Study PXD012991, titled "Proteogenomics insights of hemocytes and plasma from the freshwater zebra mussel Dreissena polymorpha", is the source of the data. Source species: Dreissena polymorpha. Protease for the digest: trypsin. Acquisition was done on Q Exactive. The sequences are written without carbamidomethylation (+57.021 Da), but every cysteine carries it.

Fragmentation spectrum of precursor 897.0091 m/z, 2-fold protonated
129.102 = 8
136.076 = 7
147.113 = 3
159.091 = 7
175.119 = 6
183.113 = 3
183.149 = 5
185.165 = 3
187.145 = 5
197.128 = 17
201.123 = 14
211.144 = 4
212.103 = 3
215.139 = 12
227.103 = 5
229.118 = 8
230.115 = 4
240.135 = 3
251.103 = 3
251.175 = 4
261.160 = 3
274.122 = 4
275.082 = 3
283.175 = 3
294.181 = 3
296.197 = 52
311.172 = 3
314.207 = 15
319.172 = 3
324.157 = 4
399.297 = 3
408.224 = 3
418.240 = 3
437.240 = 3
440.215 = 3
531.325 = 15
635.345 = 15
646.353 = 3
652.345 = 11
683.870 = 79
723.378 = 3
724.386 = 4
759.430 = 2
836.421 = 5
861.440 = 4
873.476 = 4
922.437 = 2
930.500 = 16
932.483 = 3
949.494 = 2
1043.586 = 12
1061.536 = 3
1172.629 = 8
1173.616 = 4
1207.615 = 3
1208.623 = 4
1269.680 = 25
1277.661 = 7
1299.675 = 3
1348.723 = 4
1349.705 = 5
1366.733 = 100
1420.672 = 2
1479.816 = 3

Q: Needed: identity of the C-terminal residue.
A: R (arginine).

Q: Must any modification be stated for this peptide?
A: No, nothing to report.

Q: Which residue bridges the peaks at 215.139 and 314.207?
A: gap=99.068; residue=valine (V); residue mass=99.068

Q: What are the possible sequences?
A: LTVLPPEIGNLDLVGSR
Conf.: 0.99

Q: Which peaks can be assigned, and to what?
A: 175.119 y1+ | 183.113 int. TV-H2O | 183.149 int. LP-CO | 187.145 a2+ | 197.128 b2-H2O+ | 201.123 int. TV | 211.144 int. LP | 215.139 b2+ | 227.103 int. PE | 229.118 int. LD | 296.197 b3-H2O+ | 314.207 b3+ | 319.172 y3+ | 324.157 int. PPE | 418.240 y4+ | 437.240 y8++ | 531.325 y5+ | 635.345 y12++ | 646.353 y6+ | 683.870 y13++ | 759.430 y7+ | 873.476 y8+ | 930.500 y9+ | 1043.586 y10+ | 1172.629 y11+ | 1269.680 y12+ | 1348.723 y13-H2O+ | 1349.705 y13-NH3+ | 1366.733 y13+ | 1479.816 y14+